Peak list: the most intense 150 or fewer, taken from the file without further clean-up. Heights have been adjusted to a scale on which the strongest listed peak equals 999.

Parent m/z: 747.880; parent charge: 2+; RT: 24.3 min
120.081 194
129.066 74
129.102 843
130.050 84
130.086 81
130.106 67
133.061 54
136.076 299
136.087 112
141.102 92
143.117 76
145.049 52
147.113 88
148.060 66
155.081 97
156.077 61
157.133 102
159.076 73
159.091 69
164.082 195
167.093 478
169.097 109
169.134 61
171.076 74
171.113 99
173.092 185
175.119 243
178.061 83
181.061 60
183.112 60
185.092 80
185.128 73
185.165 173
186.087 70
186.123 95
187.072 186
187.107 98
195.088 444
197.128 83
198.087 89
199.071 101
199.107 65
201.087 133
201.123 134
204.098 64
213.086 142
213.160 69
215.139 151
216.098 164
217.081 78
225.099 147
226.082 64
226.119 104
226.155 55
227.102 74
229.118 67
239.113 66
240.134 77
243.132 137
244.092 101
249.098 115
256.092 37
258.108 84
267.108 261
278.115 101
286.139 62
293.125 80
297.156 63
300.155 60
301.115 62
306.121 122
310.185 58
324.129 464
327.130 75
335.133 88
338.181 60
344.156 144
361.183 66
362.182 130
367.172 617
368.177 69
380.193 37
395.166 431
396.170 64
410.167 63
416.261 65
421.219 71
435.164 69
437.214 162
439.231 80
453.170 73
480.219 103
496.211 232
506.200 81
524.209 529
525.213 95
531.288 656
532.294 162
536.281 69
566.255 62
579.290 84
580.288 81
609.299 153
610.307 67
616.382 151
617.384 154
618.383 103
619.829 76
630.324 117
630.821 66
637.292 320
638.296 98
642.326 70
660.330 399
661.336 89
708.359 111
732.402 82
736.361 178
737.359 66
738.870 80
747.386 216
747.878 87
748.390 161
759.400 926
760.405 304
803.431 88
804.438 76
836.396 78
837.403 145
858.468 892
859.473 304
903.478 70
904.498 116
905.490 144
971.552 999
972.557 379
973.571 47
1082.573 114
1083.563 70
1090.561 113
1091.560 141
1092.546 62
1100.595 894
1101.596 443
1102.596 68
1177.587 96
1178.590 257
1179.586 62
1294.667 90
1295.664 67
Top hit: AEGHELVVEGLREG
Assignment confidence: 99%
Alternative assignments: none in contention
PTMs: none; Calculated mass: 1493.7474 Da; Share of listed intensity explained: 50%; Cleavages seen: 9 of 13; Protein: Rab GDP dissociation inhibitor (AA0117_g1274, A0A177DZI0); Precursor neutral mass: 1493.745 Da; Residues whose order the peaks leave open: A1-E2, G10-L11, R12-G14
Explained peaks:
y9 971.552
y7 759.400
y10 1100.595
y8 858.468
y5 531.288
a4 367.172
b5 524.209
EGH internal 324.129
y10 13C 1101.596
b4 395.166
y6 660.330
y9 13C 972.557
b6 637.292
y7 13C 760.405
y8 13C 859.473
a5 496.211
y2-18 187.072
a2 173.092
b7 736.361
GHEL internal 437.214
y5 13C 532.294
a6 609.299
y3-17 344.156
b2 201.087
HEL-18 internal 362.182
EGH-18 internal 306.121
b6 13C 638.296
b5 13C 525.213
y12 1294.667
y6 13C 661.336
parent^2 747.878
b3 258.108
b5-18 506.200
parent-18^2 738.870
EGHE internal 453.170
y6-18 642.326
a4 13C 368.177
y10 13C2 1102.596
y12 13C 1295.664
a6 13C 610.307
y3 361.183
b7 13C 737.359
b4 13C 396.170
VEG internal 286.139
EGL internal 300.155
HEL internal 380.193

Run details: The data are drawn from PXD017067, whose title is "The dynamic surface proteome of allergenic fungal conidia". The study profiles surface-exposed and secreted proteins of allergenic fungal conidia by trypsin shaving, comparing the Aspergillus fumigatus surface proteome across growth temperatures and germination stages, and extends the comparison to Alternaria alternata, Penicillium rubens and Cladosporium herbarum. The sample: organism: Alternaria alternata; material: resting conidia. Proteolytic enzyme: trypsin. The spectra were recorded on Q Exactive.